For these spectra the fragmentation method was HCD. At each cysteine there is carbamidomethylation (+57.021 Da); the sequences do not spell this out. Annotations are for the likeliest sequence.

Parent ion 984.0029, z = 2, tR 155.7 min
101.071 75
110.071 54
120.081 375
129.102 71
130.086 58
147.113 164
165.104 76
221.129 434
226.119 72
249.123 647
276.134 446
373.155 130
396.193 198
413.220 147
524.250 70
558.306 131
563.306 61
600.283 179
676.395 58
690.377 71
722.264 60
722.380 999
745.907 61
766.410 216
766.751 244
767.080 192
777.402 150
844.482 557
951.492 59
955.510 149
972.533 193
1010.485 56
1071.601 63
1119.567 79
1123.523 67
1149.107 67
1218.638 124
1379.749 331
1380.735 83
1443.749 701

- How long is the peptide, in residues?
  Number of residues: 17.

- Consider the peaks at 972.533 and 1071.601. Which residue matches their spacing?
  Peak-to-peak difference 99.068; matches valine (V), residue mass 99.068.

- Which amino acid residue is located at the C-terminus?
  Lysine [K].

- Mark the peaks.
  147.113	y1
563.306	y5
844.482	y8
972.533	y9
1071.601	y10
1218.638	y11
1443.749	y13
722.380	y13(2+)
249.123	b2
396.193	b3
524.250	b4
1123.523	b9
129.102	y1-H2O
130.086	y1-NH3
955.510	y9-NH3
1379.749	y13-CH4SO
690.377	y13-CH4SO(2+)
777.402	y14-H2O(2+)
221.129	a2
226.119	internal-QP
276.134	internal-FQ
373.155	internal-PQM[+15.9949]
600.283	internal-PQM[+15.9949]VQ
101.071	immonium Q
120.081	immonium F

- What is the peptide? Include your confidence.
  TFFQPQM[+15.9949]VQPALESSLK (0.99)

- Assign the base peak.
  The peak at m/z 722.380 belongs to y13(2+), i.e. the last 13 residues (PQMVQPALESSLK), charge 2+.

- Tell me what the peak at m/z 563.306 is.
  m/z 563.306 is y5: the last 5 residues (ESSLK), charge 1+.

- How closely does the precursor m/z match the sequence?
  Using the theoretical m/z of 984.0008, one obtains an error of +2.2 ppm.